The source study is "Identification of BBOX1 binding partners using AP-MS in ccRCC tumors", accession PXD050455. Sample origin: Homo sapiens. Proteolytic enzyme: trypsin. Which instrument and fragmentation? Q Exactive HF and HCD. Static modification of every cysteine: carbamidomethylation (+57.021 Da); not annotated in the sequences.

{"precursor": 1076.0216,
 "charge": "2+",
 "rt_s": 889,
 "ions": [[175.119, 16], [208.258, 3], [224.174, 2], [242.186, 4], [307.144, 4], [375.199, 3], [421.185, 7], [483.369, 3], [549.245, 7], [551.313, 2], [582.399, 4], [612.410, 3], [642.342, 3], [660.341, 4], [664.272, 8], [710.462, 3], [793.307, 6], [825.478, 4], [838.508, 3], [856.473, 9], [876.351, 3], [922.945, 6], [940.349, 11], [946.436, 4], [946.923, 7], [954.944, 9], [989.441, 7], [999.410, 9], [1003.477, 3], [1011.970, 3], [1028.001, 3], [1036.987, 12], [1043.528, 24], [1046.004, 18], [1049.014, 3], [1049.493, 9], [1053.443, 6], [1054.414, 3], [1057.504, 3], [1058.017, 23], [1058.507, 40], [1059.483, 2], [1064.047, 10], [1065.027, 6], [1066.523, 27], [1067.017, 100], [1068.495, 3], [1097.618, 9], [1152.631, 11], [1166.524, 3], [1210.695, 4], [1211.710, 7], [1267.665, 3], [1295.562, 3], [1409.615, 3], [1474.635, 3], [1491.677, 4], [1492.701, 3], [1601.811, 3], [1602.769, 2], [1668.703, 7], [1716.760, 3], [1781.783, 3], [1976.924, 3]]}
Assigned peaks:
m/z 175.12: y1 +R
m/z 375.20: y3 +AE
m/z 660.34: y5 +ER
m/z 999.41: y8 +DAE[Cation:Al]
m/z 1781.78: y15
m/z 1011.97: y17++ +IQ
m/z 242.19: b2 +KI
m/z 582.40: b5 +QVL
m/z 710.46: b6 +Q
m/z 838.51: b7 +Q
m/z 1152.63: b10 +QAD
m/z 1267.67: b11 +D
m/z 1491.68: b13 +AE[Cation:Al]
m/z 1976.92: b17
m/z 642.34: y5-H2O
m/z 946.44: y16-H2O++
m/z 946.92: y16-NH3++
m/z 1003.48: y17-NH3++
m/z 224.17: b2-H2O
m/z 1067.02: p-H2O++
Putative peptide: KIQVLQQQADDAEERAER and an aluminium ion in place of three protons (+23.958 Da), position not fixed by the fragments
Estimated confidence: 0.90